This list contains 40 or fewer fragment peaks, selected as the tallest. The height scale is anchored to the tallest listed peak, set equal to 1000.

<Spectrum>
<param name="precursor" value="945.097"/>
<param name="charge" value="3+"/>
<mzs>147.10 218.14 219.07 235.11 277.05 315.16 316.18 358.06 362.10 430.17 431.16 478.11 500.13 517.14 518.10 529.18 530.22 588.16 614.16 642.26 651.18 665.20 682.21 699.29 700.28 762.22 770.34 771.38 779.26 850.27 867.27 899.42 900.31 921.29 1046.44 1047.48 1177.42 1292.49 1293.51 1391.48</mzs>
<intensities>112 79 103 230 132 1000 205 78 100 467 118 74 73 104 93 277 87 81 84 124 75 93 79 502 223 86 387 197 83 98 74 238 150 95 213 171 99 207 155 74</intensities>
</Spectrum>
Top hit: DFNTGFNAANNEFVDMFEAGIVDPAK (confident, 99%)
Modified residues: none | Molecular formula: C126H181N31O42S | Explained intensity: 79% | Bond coverage: 16 of 25 | From protein: Chaperonin GroEL 2 (groEL2, Q10WQ4) | Location: 473-498 | Species: Trichodesmium erythraeum | Observed mass: 2832.269 Da | Stretches of unproven order: D1-T4, G5-F6, N7-A8, A9-F13
Ions assigned: 147.10 (y1), 218.14 (y2), 315.16 (y3), 430.17 (y4), 431.16 (y4 iso1), 478.11 (b4), 517.14 (b5-H2O), 529.18 (y5), 530.22 (y5 iso1), 642.26 (y6), 665.20 (b6-NH3), 682.21 (b6), 699.29 (y7), 700.28 (y7 iso1), 762.22 (b14-H2O(2+)), 770.34 (y8), 779.26 (b7-NH3), 850.27 (b8-NH3), 867.27 (b8), 899.42 (y9), 900.31 (y9 iso1), 921.29 (b9-NH3), 1046.44 (y10), 1047.48 (y10 iso1), 1177.42 (y11), 1292.49 (y12), 1293.51 (y12 iso1), 1391.48 (y13)

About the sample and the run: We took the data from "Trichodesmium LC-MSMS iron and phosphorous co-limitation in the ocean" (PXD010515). Derived from Trichodesmium erythraeum IMS101. Sample conditions: strain: IMS101. Peptides were produced with trypsin as the protease. The mass spectrometer used for acquisition was Orbitrap Fusion. MS2 resolution: low (0.5 m/z tolerance).